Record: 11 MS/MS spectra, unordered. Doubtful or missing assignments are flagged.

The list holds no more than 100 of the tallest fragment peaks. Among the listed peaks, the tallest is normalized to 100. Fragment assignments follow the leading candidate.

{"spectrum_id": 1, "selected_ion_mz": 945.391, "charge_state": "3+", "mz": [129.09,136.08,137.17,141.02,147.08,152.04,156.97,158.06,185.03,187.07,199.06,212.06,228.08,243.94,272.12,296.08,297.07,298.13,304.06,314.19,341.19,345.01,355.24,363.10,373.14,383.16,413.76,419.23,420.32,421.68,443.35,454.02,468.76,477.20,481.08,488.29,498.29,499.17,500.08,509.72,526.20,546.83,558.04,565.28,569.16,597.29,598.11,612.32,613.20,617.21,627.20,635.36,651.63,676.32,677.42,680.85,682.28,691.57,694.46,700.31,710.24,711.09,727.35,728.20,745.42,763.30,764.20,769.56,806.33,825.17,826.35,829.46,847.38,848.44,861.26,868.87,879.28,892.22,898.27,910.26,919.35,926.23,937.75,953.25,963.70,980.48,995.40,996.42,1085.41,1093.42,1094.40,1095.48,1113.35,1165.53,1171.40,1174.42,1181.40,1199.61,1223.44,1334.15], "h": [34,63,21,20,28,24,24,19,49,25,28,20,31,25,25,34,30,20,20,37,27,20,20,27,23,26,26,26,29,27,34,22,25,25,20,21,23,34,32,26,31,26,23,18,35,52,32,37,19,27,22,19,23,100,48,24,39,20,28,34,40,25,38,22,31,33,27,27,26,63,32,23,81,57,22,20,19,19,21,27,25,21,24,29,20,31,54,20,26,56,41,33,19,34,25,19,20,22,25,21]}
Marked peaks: nothing assigned
Sequences that fit: unknown

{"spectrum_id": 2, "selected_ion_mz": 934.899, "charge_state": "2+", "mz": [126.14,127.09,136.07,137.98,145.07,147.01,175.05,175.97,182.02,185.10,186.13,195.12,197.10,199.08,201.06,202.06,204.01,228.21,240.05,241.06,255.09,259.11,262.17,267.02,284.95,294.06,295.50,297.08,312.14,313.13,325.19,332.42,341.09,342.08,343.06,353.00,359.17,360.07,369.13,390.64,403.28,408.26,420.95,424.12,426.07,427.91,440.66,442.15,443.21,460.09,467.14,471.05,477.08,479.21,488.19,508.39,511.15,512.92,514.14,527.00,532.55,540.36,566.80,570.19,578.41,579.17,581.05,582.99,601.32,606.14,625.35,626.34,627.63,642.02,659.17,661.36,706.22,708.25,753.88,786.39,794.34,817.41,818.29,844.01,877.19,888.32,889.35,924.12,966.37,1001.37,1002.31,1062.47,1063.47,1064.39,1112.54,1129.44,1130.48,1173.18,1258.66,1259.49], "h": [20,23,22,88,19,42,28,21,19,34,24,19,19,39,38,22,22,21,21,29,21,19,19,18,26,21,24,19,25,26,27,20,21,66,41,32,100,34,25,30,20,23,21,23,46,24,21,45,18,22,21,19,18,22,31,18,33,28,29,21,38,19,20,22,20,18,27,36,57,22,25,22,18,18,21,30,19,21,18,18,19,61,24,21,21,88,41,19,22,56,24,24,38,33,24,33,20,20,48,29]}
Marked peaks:
y1 +R: 175.05
y2 +S: 262.17
y3 +P: 359.17
y4 +E: 488.19
y5 +I: 601.32
y7 +SE: 817.41
y8 +A: 888.32
y9 +L: 1001.37
y10 +Q: 1129.44
y11 +E: 1258.66
b2 +AE: 201.06
y10-NH3: 1112.54
b5-H3PO4: 442.15
y3 13C: 360.07
b5-H3PO4 13C: 443.21
y7 13C: 818.29
y8 13C: 889.35
y9 13C: 1002.31
y10 13C: 1130.48
y11 13C: 1259.49
Sequences that fit:
* AEDS(ph)GAEQLASEIEPSR (prob. 0.99)
Protein's organism: Mus musculus

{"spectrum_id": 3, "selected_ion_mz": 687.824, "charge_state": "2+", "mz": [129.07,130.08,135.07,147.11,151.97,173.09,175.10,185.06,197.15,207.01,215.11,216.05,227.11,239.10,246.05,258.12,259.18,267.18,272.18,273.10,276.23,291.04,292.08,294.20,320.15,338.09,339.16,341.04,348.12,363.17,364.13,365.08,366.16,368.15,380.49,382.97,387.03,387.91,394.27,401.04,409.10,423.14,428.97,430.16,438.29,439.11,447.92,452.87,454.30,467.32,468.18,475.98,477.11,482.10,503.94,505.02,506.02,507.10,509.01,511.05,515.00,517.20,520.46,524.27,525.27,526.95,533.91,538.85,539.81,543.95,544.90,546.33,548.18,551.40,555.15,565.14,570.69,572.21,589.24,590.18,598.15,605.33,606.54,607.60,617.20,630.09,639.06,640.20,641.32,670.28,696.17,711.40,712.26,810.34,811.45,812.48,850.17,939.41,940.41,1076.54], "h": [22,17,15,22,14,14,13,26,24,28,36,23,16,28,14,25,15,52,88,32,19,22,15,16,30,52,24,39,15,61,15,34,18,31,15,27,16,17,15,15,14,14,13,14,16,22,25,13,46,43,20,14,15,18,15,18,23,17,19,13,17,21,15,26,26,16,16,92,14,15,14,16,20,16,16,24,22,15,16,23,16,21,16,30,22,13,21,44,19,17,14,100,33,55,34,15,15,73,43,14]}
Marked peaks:
y1 +R: 175.10
y2 +P: 272.18
y3 +S(ph): 439.11
b3 +VTH: 338.09
b4 +E: 467.32
y4-H3PO4: 454.30
y6-H3PO4: 640.20
y7-H3PO4: 711.40
y8-H3PO4: 810.34
y9-H3PO4: 939.41
y10-H3PO4: 1076.54
y10-H3PO4++: 538.85
b3-H2O: 320.15
b5-H2O: 548.18
a2: 173.09
y6-H3PO4 13C: 641.32
y7-H3PO4 13C: 712.26
y8-H3PO4 13C: 811.45
y9-H3PO4 13C: 940.41
Sequences that fit:
* VTHEVAGELS(ph)PR (prob. 0.99)
Protein's organism: Mus musculus

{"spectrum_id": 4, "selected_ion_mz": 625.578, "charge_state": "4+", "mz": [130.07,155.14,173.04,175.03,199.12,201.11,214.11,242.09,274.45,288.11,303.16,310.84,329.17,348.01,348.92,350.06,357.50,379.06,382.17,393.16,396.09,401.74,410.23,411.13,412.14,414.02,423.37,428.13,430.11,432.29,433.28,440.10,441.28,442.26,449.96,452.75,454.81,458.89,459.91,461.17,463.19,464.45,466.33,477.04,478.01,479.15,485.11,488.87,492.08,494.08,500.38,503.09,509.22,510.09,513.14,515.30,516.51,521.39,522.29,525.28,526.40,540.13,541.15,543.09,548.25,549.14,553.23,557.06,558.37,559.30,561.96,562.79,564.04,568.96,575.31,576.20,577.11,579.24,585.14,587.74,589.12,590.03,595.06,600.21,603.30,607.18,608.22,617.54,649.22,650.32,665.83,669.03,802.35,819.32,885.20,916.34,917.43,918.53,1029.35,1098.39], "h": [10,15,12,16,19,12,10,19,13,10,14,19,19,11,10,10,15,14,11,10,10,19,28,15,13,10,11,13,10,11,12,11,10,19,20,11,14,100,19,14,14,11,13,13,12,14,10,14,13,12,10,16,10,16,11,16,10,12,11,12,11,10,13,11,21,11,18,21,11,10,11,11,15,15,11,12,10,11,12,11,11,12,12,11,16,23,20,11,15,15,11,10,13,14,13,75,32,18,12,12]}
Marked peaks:
y1 +R: 175.03
y4 +HVH: 548.25
y5 +T: 649.22
y7 +GL: 819.32
y8 +P: 916.34
y8++: 458.89
b3 +YRL: 433.28
b4 +S(ph): 600.21
b5-H3PO4: 603.30
b8-H3PO4++: 466.33
b9-H2O: 1098.39
b8++ or y9++: 515.30
b7-H3PO4 or y7-NH3: 802.35
b8 or y9: 1029.35
y8 13C: 917.43
Sequences that fit:
* YRLS(ph)TQAESLQLLPGLTHVHR (prob. 0.70)
* YRLST(ph)QAESLQLLPGLTHVHR (prob. 0.20)
Protein's organism: Mus musculus

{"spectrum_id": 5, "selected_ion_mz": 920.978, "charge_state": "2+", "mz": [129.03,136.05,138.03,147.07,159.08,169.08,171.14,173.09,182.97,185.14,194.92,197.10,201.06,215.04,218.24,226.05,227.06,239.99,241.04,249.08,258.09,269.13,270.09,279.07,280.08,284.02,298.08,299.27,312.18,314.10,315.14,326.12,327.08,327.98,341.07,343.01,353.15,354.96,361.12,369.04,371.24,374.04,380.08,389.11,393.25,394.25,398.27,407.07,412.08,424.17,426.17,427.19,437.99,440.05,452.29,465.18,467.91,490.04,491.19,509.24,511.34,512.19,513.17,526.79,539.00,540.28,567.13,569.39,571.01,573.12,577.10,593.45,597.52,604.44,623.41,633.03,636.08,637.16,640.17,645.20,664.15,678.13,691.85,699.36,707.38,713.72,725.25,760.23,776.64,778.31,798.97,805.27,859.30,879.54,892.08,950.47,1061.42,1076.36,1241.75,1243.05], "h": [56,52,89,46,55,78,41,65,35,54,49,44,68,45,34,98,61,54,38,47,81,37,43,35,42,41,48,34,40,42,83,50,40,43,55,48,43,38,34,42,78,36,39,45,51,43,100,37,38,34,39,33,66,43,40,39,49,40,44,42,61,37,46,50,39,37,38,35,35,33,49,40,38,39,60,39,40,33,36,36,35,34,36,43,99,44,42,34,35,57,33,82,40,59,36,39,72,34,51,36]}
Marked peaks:
y1 +K: 147.07
y2 +A: 218.24
y3 +P: 315.14
y7: 805.27
b2 +IS: 201.06
b4 +ST: 389.11
y4-H3PO4: 398.27
y5-H3PO4: 511.34
y7-H3PO4: 707.38
y9-H3PO4: 879.54
y10-H3PO4: 950.47
a2: 173.09
imm. Y: 136.05
Sequences that fit:
* ISSTLYQATAPVLT(ph)PAK (prob. 0.99)
Protein's organism: Mus musculus

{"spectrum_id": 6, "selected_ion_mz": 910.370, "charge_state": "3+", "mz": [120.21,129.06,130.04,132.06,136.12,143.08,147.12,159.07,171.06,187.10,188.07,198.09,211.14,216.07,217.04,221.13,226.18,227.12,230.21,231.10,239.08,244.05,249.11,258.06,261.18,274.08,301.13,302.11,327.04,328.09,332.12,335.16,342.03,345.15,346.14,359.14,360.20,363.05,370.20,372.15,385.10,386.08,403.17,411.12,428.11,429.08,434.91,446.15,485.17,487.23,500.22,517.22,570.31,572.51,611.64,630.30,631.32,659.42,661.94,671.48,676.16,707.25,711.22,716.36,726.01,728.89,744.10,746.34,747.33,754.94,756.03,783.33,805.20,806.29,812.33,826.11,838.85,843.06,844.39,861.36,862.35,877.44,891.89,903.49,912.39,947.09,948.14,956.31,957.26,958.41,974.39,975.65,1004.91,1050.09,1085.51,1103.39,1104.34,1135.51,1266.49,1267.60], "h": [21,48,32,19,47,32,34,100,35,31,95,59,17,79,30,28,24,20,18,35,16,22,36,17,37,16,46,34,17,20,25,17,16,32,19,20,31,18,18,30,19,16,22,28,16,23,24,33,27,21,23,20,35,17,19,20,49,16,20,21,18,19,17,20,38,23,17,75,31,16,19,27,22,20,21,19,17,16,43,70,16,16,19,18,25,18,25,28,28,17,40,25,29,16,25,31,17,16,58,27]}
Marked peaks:
y1 +K: 147.12
y2 +N: 261.18
y3 +V: 360.20
y5 +RD: 631.32
y6 +D: 746.34
y7 +D: 861.36
y8 +I: 974.39
y9 +E: 1103.39
y10 +Y: 1266.49
y16++: 1004.91
b2 +NT: 216.07
b3 +F: 363.05
b17++: 1050.09
y1-H2O: 129.06
y2-NH3: 244.05
y9-H2O: 1085.51
y12-H3PO4++: 726.01
y13-H3PO4++: 783.33
y15-H3PO4++: 912.39
b2-H2O: 198.09
b3-H2O: 345.15
b4-H2O: 446.15
a2: 188.07
a3: 335.16
imm. Y: 136.12
imm. W: 159.07
y6 13C: 747.33
y7 13C: 862.35
y9 13C: 1104.34
y10 13C: 1267.60
Sequences that fit:
* NTFTAWSEEDS(ph)DYEIDDRDVNK (prob. 0.99)
Protein's organism: Mus musculus

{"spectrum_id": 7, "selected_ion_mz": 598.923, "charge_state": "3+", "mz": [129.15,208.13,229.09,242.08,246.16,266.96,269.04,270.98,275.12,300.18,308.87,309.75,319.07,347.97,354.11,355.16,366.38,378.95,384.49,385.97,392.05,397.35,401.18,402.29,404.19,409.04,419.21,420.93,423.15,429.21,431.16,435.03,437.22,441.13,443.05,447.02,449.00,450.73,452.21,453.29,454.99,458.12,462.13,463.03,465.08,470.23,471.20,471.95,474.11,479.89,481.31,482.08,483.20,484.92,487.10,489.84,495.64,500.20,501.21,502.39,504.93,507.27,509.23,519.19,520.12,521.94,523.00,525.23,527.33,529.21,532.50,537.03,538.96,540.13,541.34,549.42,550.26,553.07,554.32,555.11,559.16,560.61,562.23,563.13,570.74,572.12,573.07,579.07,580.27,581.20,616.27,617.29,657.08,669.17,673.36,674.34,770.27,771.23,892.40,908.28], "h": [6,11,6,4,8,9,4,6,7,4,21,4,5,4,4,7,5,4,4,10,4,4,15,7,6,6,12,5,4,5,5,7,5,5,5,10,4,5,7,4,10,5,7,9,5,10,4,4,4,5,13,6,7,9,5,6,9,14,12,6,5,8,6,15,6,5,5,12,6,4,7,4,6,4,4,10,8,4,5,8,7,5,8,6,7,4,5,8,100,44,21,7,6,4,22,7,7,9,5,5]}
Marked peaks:
y2 +AR: 246.16
y4 +SE: 462.13
y5 +G: 519.19
y6 +P: 616.27
y6++: 308.87
y7 +G: 673.36
y8 +P: 770.27
y16+++: 580.27
b4: 429.21
b7 +LDN: 771.23
a4: 401.18
y8++ or b7++: 385.97
y5 13C: 520.12
y6 13C: 617.29
y7 13C: 674.34
Sequences that fit:
* GPHHLDNSS(ph)PGPGSEAR (prob. 0.70)
* GPHHLDNS(ph)SPGPGSEAR (prob. 0.30)
Protein's organism: Mus musculus

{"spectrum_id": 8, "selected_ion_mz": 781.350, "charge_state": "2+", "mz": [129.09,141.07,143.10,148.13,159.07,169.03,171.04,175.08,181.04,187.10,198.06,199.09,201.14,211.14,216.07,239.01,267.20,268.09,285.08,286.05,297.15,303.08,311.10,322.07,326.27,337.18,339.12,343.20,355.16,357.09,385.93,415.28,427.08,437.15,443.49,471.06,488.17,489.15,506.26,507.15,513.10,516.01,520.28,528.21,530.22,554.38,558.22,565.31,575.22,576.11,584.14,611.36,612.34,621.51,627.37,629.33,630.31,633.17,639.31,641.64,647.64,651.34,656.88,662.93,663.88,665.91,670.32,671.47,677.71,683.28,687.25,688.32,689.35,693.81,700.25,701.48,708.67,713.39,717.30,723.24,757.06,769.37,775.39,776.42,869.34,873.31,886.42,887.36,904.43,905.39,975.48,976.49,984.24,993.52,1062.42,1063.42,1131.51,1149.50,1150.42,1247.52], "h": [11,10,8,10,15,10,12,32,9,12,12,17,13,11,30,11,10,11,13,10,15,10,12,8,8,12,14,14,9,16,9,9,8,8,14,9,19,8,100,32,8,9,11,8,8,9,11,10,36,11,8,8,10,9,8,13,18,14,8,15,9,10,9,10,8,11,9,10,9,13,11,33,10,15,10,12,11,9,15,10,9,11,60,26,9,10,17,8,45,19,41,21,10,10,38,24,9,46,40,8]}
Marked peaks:
y1 +R: 175.08
y2 +F: 322.07
y4 +PS: 506.26
y7 +SLS(ph): 873.31
y11: 1247.52
b2 +VS: 187.10
y6-NH3: 769.37
y7-H3PO4: 775.39
y8-H3PO4: 904.43
y9-H3PO4: 975.48
y10-H3PO4: 1062.42
y11-H3PO4: 1149.50
b2-H2O: 169.03
b3-H2O: 297.15
a2: 159.07
y5-H3PO4 or y11-H3PO4++: 575.22
y6-H3PO4 or y12++: 688.32
y4 13C: 507.15
y8-H3PO4 13C: 905.39
y9-H3PO4 13C: 976.49
y10-H3PO4 13C: 1063.42
y11-H3PO4 13C: 1150.42
Sequences that fit:
* VSQSSAESLS(ph)PSFR (prob. 0.98)
Protein's organism: Mus musculus

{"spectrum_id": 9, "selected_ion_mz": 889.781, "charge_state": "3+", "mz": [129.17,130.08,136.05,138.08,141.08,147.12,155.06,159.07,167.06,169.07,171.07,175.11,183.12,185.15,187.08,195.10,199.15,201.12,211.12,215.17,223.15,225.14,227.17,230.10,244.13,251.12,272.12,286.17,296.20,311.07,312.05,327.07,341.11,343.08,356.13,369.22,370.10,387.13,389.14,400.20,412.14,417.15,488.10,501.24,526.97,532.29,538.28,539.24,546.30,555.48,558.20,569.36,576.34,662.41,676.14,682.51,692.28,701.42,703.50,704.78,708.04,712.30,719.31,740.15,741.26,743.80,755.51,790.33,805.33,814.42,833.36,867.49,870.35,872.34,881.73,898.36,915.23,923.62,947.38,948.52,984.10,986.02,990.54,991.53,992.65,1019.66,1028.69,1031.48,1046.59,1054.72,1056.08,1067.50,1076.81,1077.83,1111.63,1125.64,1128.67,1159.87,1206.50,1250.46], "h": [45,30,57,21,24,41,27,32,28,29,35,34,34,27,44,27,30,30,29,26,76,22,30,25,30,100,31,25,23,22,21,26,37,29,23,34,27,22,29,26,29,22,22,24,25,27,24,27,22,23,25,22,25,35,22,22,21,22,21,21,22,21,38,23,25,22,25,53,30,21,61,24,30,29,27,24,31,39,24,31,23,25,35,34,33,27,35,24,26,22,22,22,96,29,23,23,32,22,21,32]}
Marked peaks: nothing assigned
Sequences that fit: no reliable match

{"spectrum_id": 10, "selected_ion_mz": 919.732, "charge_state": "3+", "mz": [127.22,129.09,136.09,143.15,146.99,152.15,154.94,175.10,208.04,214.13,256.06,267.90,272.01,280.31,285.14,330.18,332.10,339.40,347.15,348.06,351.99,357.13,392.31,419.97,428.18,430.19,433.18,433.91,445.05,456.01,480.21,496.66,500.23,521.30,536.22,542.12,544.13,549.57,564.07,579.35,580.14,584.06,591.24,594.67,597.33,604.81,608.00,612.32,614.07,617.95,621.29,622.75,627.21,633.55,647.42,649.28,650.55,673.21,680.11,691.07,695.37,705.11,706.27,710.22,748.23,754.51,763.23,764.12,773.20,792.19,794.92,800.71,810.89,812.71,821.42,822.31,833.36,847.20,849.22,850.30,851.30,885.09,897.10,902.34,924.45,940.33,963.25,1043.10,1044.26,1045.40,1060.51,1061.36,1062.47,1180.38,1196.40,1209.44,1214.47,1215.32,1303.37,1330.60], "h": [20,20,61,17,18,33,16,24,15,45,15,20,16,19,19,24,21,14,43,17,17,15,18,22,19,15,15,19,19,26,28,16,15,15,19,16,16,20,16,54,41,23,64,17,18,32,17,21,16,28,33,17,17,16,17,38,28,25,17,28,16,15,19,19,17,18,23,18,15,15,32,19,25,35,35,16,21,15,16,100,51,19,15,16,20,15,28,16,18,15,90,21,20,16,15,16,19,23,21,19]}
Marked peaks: nothing assigned
Sequences that fit: none found

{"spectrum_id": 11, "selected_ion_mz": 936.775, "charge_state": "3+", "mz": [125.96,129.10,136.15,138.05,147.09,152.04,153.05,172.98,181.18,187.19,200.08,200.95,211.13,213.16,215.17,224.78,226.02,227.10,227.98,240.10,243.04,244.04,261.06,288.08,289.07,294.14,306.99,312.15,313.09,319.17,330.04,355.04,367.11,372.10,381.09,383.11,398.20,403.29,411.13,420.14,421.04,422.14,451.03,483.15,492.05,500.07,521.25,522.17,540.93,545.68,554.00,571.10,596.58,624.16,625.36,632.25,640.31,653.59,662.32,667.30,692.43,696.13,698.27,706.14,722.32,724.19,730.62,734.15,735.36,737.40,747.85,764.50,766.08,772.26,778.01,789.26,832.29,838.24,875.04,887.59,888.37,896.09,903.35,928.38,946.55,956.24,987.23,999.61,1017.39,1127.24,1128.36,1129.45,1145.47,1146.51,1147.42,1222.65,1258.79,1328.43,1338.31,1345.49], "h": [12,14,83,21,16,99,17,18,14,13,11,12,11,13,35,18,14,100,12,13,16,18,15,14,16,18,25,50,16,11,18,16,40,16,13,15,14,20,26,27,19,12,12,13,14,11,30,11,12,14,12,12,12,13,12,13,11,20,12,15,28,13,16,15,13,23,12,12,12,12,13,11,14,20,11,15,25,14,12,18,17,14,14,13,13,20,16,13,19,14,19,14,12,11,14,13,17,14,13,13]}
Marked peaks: nothing assigned
Sequences that fit: unassigned

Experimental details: The sample was prepared from Mus musculus. The instrument used was Orbitrap Fusion Lumos. Fragment m/z values are accurate only to about 0.5.